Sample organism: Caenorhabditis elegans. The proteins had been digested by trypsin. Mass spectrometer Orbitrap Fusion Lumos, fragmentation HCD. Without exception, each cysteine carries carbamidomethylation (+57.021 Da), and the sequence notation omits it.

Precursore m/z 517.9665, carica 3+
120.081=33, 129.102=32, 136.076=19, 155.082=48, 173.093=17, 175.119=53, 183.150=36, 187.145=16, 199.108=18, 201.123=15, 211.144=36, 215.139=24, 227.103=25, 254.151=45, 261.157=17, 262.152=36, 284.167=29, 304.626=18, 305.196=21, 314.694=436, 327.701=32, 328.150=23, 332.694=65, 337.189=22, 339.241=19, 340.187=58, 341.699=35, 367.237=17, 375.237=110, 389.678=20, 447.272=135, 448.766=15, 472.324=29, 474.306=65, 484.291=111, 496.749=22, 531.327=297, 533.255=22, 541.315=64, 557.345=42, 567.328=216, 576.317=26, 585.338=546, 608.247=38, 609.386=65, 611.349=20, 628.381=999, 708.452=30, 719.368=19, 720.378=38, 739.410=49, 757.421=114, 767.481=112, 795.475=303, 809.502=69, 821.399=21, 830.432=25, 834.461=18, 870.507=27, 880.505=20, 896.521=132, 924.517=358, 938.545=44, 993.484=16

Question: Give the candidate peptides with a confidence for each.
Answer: RVVETPLEPGVISR, probability 99%

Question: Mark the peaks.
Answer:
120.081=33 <b2-NH3++>, 129.102=32 <?>, 136.076=19 <?>, 155.082=48 <int. PG>, 173.093=17 <?>, 175.119=53 <y1>, 183.150=36 <int. PL-CO>, 187.145=16 <?>, 199.108=18 <int. TP>, 201.123=15 <int. IS>, 211.144=36 <int. PL>, 215.139=24 <?>, 227.103=25 <int. EP>, 254.151=45 <int. PGV>, 261.157=17 <?>, 262.152=36 <y2>, 284.167=29 <b5-H2O++>, 304.626=18 <?>, 305.196=21 <?>, 314.694=436 <y6++>, 327.701=32 <?>, 328.150=23 <int. ETP>, 332.694=65 <b6-H2O++>, 337.189=22 <?>, 339.241=19 <?>, 340.187=58 <int. PLE>, 341.699=35 <b6++>, 367.237=17 <int. PGVI>, 375.237=110 <y3>, 389.678=20 <?>, 447.272=135 <?>, 448.766=15 <?>, 472.324=29 <?>, 474.306=65 <y4>, 484.291=111 <b4>, 496.749=22 <?>, 531.327=297 <y5>, 533.255=22 <?>, 541.315=64 <?>, 557.345=42 <a5>, 567.328=216 <b5-H2O>, 576.317=26 <?>, 585.338=546 <b5>, 608.247=38 <?>, 609.386=65 <?>, 611.349=20 <y6-NH3>, 628.381=999 <y6>, 708.452=30 <?>, 719.368=19 <?>, 720.378=38 <?>, 739.410=49 <y7-H2O>, 757.421=114 <y7>, 767.481=112 <a7>, 795.475=303 <b7>, 809.502=69 <?>, 821.399=21 <?>, 830.432=25 <?>, 834.461=18 <?>, 870.507=27 <y8>, 880.505=20 <?>, 896.521=132 <a8>, 924.517=358 <b8>, 938.545=44 <?>, 993.484=16 <?>